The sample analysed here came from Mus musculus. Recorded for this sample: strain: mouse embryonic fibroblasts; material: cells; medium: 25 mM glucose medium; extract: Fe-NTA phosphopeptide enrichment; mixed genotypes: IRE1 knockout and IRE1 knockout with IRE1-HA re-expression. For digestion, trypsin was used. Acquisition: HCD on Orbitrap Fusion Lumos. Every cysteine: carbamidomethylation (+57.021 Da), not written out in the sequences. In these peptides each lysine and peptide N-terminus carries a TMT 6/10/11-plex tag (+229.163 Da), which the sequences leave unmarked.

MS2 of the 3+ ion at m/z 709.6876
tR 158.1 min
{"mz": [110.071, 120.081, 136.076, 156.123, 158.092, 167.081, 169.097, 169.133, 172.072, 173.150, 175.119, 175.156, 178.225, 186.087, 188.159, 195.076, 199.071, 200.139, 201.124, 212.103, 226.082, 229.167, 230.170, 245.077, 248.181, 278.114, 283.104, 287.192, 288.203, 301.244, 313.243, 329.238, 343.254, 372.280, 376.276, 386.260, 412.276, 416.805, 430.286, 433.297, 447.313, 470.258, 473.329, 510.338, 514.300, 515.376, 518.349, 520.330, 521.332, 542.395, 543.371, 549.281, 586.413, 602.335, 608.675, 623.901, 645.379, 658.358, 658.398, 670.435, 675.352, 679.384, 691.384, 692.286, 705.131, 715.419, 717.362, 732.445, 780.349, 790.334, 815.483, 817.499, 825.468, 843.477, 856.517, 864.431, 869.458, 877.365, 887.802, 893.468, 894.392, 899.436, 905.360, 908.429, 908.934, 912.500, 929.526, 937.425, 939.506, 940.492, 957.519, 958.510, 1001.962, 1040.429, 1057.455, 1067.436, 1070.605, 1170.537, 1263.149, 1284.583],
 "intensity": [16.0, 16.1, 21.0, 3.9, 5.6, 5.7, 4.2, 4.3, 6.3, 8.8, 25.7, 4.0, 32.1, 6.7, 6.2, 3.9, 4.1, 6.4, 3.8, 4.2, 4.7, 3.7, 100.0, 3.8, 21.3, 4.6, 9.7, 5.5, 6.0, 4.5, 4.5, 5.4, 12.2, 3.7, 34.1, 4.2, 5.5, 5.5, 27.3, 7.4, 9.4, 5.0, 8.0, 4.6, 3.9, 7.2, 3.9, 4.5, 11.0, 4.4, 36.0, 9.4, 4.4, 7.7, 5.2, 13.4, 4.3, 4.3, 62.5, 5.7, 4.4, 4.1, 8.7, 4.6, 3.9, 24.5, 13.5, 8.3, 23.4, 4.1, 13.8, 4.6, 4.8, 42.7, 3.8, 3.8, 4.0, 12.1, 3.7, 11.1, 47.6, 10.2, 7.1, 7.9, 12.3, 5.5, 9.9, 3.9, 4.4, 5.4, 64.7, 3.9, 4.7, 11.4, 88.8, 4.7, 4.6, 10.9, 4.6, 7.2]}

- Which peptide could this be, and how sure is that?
  LSLDGQNIYNACCTLR
Posterior probability: 0.99

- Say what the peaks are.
  * 136.076 = Y immonium
* 158.092 = y1-NH3
* 175.119 = y1
* 186.087 = int. GQ
* 201.124 = int. SL
* 230.170 = tag ion
* 278.114 = int. YN
* 288.203 = y2
* 343.254 = b1
* 412.276 = b2-H2O
* 430.286 = b2
* 515.376 = a3
* 543.371 = b3
* 549.281 = y4
* 658.398 = b4
* 692.286 = y5-NH3
* 715.419 = b5
* 780.349 = y6
* 815.483 = a6
* 825.468 = b6-H2O
* 843.477 = b6
* 877.365 = y7-NH3
* 894.392 = y7
* 929.526 = a7
* 939.506 = b7-H2O
* 940.492 = b7-NH3
* 957.519 = b7
* 1040.429 = y8-NH3
* 1057.455 = y8
* 1070.605 = b8
* 1170.537 = y9
* 1284.583 = y10

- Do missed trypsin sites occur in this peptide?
  Count: 0.

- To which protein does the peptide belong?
  Polypyrimidine tract-binding protein 1 (Ptbp1, P17225), residues 238 to 253.

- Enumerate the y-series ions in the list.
  y1, y2, y4, y6, y7, y8, y9 and y10.